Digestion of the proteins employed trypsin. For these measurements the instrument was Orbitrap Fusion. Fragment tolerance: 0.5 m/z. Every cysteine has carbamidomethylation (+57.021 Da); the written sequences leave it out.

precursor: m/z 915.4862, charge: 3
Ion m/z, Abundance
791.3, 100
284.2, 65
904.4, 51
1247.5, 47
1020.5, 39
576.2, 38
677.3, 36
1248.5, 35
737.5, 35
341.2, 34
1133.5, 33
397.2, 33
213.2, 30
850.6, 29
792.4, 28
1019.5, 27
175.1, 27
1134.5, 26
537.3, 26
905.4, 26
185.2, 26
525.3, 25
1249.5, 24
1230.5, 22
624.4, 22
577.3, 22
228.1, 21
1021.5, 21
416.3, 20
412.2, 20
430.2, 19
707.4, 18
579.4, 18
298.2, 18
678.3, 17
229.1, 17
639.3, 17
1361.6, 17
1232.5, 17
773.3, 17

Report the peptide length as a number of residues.
The peptide has 24 residues.

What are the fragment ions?
- 175.1: y1 +R
- 416.3: y3 +QI
- 576.2: y4 +C
- 677.3: y5 +T
- 791.3: y6 +N
- 904.4: y7 +I
- 1019.5: y8 +D
- 1133.5: y9 +N
- 1247.5: y10 +N
- 213.2: b2 +VI
- 284.2: b3 +A
- 397.2: b4 +I
- 624.4: b6 +LN
- 737.5: b7 +I
- 850.6: b8 +I
- 773.3: y6-H2O
- 185.2: a2
- 678.3: y5 iso1
- 792.4: y6 iso1
- 905.4: y7 iso1
- 1134.5: y9 iso1
- 1248.5: y10 iso1

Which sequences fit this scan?
VIAILNIICSLSSLNNDINTCQIR (0.99)